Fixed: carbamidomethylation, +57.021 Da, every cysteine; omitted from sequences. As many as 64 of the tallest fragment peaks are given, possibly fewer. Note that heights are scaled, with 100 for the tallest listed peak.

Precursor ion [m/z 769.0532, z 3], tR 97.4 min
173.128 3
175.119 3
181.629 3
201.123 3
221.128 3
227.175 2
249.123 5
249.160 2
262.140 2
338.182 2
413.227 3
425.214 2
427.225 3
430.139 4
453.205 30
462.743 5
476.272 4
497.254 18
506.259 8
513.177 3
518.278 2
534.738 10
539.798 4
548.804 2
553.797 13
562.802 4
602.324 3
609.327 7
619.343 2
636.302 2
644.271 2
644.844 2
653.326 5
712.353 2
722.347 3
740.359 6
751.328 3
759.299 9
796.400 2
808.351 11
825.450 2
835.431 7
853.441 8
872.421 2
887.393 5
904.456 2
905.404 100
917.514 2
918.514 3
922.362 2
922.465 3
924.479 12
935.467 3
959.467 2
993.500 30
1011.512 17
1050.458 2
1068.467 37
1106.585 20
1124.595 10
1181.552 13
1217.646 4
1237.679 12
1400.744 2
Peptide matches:
#1 SIHSLDSLASLLYPGCDTLDK (prob. 0.99)
Elemental formula: C100H161N25O35S | Bonds covered: 15 of 20 | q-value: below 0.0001 | Observed mass: 2304.138 Da | Stretches of unproven order: S1-I2, L5-D6, C16-D17, T18-L19, D20-K21
Annotation:
173.128 3 a2
175.119 3 ?
181.629 3 ?
201.123 3 b2
221.128 3 ?
227.175 2 int(LL)
249.123 5 ?
249.160 2 ?
262.140 2 y2
338.182 2 b3
413.227 3 ?
425.214 2 b4
427.225 3 b8^2
430.139 4 int(PGCD)
453.205 30 y8^2
462.743 5 b9^2
476.272 4 y4
497.254 18 b10-H2O^2
506.259 8 b10^2
513.177 3 ?
518.278 2 ?
534.738 10 y9^2
539.798 4 ?
548.804 2 ?
553.797 13 b11-H2O^2
562.802 4 b11^2
602.324 3 ?
609.327 7 ?
619.343 2 b12^2
636.302 2 ?
644.271 2 int(PGCDTL)
644.844 2 ?
653.326 5 b6
712.353 2 ?
722.347 3 b7-H2O
740.359 6 b7
751.328 3 y6
759.299 9 ?
796.400 2 ?
808.351 11 y7
825.450 2 a8
835.431 7 b8-H2O
853.441 8 b8
872.421 2 ?
887.393 5 y8-H2O
904.456 2 ?
905.404 100 y8
917.514 2 ?
918.514 3 ?
922.362 2 ?
922.465 3 ?
924.479 12 b9
935.467 3 ?
959.467 2 ?
993.500 30 b10-H2O
1011.512 17 b10
1050.458 2 y9-H2O
1068.467 37 y9
1106.585 20 b11-H2O
1124.595 10 b11
1181.552 13 y10
1217.646 4 ?
1237.679 12 b12
1400.744 2 b13

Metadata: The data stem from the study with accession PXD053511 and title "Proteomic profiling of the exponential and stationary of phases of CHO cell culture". The sample analysed here came from Cricetulus griseus. Digestion enzyme: trypsin. Acquisition: HCD on Orbitrap Eclipse.